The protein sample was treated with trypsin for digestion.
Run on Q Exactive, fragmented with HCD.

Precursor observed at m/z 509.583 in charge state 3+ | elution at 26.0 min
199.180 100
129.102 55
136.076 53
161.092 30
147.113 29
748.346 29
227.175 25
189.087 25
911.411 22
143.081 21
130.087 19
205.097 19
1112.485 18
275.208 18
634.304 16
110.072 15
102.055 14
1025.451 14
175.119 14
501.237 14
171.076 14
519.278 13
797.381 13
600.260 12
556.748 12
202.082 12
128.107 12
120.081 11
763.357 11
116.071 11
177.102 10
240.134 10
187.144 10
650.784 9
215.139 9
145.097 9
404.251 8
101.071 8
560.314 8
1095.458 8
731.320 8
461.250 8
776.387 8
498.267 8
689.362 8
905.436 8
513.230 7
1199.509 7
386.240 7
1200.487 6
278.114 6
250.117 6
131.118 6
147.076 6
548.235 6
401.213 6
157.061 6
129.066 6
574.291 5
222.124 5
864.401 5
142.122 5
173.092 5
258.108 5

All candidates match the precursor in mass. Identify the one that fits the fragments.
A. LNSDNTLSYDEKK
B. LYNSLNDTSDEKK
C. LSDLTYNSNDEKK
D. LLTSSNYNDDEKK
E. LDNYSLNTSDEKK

Answer: D

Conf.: 99%
Assigned peaks: 199.180 -> a2, 129.102 -> y1-H2O, 136.076 -> imm Y, 161.092 -> int TS-CO, 147.113 -> y1, 748.346 -> y6, 227.175 -> b2, 189.087 -> int TS, 911.411 -> y7, 130.087 -> y1-NH3, 1112.485 -> y9, 275.208 -> y2, 634.304 -> y5, 102.055 -> imm E, 1025.451 -> y8, 171.076 -> int TS-H2O, 519.278 -> y4, 600.260 -> y10^2+, 556.748 -> y9^2+, 202.082 -> int SN, 187.144 -> int LT-CO, 650.784 -> y11^2+, 215.139 -> int LT, 404.251 -> y3, 1095.458 -> y9-NH3, 731.320 -> y6-NH3, 513.230 -> y8^2+, 1199.509 -> y10, 386.240 -> y3-H2O, 278.114 -> int NY, 250.117 -> int NY-CO, 548.235 -> y9-NH3^2+